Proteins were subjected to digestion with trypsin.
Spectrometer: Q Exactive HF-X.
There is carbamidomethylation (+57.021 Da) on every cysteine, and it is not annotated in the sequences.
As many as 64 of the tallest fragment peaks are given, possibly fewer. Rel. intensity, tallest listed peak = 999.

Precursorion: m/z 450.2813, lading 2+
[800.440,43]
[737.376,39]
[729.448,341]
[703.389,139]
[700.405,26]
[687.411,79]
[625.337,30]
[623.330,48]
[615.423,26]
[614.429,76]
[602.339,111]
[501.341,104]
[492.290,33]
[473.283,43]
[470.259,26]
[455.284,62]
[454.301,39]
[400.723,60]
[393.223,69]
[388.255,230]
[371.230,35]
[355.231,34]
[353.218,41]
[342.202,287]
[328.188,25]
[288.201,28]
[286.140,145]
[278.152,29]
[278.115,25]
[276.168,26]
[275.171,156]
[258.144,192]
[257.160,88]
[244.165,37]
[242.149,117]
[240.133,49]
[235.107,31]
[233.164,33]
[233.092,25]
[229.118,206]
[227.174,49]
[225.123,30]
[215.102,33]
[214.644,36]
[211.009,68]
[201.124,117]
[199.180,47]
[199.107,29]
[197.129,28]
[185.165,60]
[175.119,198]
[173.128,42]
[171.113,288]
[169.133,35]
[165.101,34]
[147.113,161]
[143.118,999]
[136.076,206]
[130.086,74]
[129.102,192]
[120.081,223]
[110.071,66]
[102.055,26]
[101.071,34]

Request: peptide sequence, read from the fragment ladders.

The precursor's neutral mass is 898.548 Da, given m/z 450.2813 and charge 2+.

From a start of water plus a proton (19.018), the y ions read from the C-terminal end:
y1 147.113: +128.095 = K
y2 275.171: +128.058 = Q
y3 388.255: +113.084 = L/I
y4 501.341: +113.086 = L/I
y5 614.429: +113.088 = L/I
y6 729.448: +115.019 = D
Last y -> MH+ (whole peptide): 170.11 = a gap consistent with A + V, or G + L/I

From a start of one proton (1.007), the b ions read from the N-terminal end:
b2 171.113: +170.106 = a gap consistent with A + V, or G + L/I
b3 286.140: +115.027 = D

That gives [gap 170.106]DLLLQK; these steps do not settle the rest. Mass does not tell L from I, so L stands for either.

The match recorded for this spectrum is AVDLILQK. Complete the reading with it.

AV accounts for the 170.106 gap (calc. 170.106).
Peptide mass: 898.549 Da (calculated).

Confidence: high, 99%
Annotated peaks:
101.071	imm(Q)
129.102	y1-18
130.086	y1-17
143.118	a2
147.113	y1
171.113	b2
199.180	internal LI-28
201.124	internal DL-28
215.102	internal VD
227.174	internal LI
229.118	internal DL
242.149	internal LQ
257.160	y2-18
258.144	a3
275.171	y2
286.140	b3
328.188	internal VDL
342.202	internal DLI
355.231	internal ILQ
371.230	y3-17
388.255	y3
455.284	internal DLIL
501.341	y4
614.429	y5
729.448	y6